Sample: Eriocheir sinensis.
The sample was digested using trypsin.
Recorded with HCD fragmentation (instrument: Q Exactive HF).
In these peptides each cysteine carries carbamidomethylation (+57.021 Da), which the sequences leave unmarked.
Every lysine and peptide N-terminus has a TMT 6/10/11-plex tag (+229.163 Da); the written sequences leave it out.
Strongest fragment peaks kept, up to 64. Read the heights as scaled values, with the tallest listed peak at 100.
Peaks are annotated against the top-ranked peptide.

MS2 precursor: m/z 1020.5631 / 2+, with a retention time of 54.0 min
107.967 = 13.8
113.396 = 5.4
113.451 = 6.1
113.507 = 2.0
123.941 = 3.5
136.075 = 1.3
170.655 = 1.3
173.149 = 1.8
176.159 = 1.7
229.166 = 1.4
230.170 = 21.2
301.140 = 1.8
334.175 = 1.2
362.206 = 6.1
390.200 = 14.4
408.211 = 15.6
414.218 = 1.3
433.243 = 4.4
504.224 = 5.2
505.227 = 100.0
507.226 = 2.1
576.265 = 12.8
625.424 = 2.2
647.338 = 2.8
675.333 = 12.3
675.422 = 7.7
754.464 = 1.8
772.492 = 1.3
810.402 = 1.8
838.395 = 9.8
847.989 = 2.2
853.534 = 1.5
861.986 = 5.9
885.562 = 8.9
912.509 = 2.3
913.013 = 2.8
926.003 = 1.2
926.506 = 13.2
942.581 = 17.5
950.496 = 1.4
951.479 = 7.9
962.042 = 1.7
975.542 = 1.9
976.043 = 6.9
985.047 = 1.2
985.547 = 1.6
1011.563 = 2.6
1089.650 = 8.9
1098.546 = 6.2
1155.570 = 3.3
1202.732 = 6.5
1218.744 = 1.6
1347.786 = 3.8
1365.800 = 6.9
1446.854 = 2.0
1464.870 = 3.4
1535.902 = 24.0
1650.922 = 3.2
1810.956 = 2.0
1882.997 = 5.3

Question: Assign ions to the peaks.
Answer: 505.227 b(2)+, 1535.902 y(12)+, 230.170 intact tag, 942.581 y(7)+, 390.200 b(1)+, 926.506 b(12)++, 576.265 b(3)+, 675.333 b(4)+, 838.395 b(5)+, 1089.650 y(8)+, 885.562 y(6)+, 951.479 b(6)+, 675.422 y(4)+, 976.043 b(13)++, 1365.800 y(10)+, 1202.732 y(9)+, 1098.546 b(7)+, 362.206 a(1)+, 861.986 b(11)++, 1347.786 y(10)-H2O+, 1464.870 y(11)+, 1155.570 b(8)+, 1650.922 y(13)+, 647.338 a(4)+, 1011.563 prec-H2O++, 625.424 internal-GPLK, 1446.854 y(11)-H2O+, 810.402 a(5)+, 136.075 immonium Y, 334.175 internal-AVY

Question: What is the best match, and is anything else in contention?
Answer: CN(deam)AVYLFGPLKEVA, 99%